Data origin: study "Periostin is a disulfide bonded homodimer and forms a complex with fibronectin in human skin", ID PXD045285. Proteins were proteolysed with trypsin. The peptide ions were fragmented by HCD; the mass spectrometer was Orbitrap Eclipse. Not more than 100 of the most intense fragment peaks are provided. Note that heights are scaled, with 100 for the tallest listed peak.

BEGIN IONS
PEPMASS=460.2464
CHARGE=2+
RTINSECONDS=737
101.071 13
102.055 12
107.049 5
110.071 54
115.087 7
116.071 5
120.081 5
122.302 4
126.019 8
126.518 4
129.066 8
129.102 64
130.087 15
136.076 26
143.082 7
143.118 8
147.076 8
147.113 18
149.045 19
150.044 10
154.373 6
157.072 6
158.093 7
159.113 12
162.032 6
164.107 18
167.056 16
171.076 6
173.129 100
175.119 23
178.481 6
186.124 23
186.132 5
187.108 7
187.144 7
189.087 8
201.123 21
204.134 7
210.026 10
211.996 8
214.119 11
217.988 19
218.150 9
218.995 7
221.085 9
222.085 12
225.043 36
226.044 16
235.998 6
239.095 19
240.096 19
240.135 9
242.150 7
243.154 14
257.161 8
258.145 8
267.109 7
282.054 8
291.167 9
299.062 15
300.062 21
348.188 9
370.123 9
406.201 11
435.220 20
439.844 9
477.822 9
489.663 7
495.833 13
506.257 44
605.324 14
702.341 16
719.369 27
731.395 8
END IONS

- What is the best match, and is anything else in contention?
  SLNVASGSGK (0.99)

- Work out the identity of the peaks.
  147.113: y1, 204.134: y2, 291.167: y3, 348.188: y4, 435.220: y5, 506.257: y6, 605.324: y7, 719.369: y8, 201.123: b2, 129.102: y1-18, 130.087: y1-17, 186.124: y2-18, 187.108: y2-17, 702.341: y8-17, 173.129: a2, 240.135: int(VAS-18), 258.145: int(VAS)

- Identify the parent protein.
  Keratin, type II cytoskeletal 71 (KRT71, Q3SY84), residues 56 to 65.

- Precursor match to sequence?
  Referenced to the computed m/z of 460.2458, the error is +1.3 ppm.